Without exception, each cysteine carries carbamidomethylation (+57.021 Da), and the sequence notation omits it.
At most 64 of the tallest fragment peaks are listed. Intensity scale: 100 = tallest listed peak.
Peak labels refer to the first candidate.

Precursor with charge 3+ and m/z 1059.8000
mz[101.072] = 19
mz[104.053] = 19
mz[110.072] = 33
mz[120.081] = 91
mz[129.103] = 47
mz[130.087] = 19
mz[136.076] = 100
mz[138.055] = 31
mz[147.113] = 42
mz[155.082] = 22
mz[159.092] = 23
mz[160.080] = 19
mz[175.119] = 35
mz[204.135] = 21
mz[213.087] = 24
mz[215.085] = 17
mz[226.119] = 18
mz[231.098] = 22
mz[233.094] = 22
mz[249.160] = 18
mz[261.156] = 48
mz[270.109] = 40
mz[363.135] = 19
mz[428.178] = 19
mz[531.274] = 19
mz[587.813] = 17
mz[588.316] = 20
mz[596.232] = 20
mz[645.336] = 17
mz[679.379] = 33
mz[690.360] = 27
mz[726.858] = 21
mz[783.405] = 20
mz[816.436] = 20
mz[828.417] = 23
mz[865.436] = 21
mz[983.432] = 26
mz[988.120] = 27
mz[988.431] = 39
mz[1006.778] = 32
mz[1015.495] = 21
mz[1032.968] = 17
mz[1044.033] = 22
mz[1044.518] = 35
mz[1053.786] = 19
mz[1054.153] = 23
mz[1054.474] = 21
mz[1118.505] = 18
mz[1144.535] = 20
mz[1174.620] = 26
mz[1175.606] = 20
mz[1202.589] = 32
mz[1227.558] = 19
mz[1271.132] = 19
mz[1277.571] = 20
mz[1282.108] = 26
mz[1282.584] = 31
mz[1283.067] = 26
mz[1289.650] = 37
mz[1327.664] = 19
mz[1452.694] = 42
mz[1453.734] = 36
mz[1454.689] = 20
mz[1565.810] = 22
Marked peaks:
imm Y	136.076
imm F	120.081
y2	261.156
y1-H2O	129.103
y1	147.113
y13	1452.694
internal-GPD	270.109
y12	1289.650
y10-NH3	1044.518
imm H	110.072
y6	679.379
y23(2+)	1282.584
y11	1174.620
internal-PD	213.087
y14	1565.810
internal-GP	155.082
y19(2+)	1044.033
y18(2+)	1015.495
y13(2+)	726.858
y7	816.436
b7-H2O	596.232
y11(2+) iso1	588.316
y14(2+)	783.405
y10(2+)	531.274
b5	428.178
p-H2O(3+)	1053.786
y1-NH3	130.087
y12(2+)	645.336
y11(2+)	587.813
Best match: ASGPDGECDSN[Deamidated]GPGFYLYDLGSTHGTFLNK
Confidence: tentative
Other contenders: ASGPDGECDSNGPGFYLYDLGSTHGTFLNK selected as M+1 (speculative)
Protein match: Kanadaptin (SLC4A1AP, Q9BWU0); Protein positions: 163-192; Observed mass: 3176.378 Da

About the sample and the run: Derived from Homo sapiens. Recorded for this sample: material: cells; extract: HLA class I bound peptides (immunoprecipitation); fraction: SCX fraction 2. Acquired with HCD fragmentation.